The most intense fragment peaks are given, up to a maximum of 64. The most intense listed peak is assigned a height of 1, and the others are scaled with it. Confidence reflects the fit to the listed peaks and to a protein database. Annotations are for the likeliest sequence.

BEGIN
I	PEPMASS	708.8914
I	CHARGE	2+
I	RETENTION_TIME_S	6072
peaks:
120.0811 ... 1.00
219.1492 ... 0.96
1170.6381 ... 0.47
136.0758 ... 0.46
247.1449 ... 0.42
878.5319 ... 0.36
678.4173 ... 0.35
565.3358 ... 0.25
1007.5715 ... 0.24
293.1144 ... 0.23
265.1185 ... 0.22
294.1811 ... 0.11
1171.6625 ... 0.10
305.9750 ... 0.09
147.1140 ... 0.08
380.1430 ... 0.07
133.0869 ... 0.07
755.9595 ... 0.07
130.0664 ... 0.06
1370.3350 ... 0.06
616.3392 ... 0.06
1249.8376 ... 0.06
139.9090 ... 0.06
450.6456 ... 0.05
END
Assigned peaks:
y(1)	147.1140
y(2)	294.1811
y(5)	565.3358
y(6)	678.4173
y(8)	878.5319
y(9)	1007.5715
y(10)	1170.6381
b(2)	247.1449
a(2)	219.1492
internal-YE-CO	265.1185
internal-YE	293.1144
internal-YES	380.1430
Imm-F	120.0811
Imm-Y	136.0758
Sequences that fit:
1) FVYESILGTLFK (very strong, 99%)
Chemical formula: C70H105N13O18
Monoisotopic mass: 1415.7701 Da
Mass error: -1.3 ppm
Cleavages seen: 7 of 11
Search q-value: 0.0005
From protein: Proline racemase (CD630_32370, Q17ZY4)
Location: 278-289
Neutral mass: 1415.768 Da
Order taken from the database: F1-V2, S5-I6, G8-L10

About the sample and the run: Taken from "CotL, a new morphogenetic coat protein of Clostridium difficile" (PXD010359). The sample comes from Clostridioides difficile 630. Conditions of this sample: strain: 630; material: spores; extract: total spore proteins, urea 8 M. Digestion was done with trypsin. MS/MS on Q Exactive HF, fragmentation by HCD.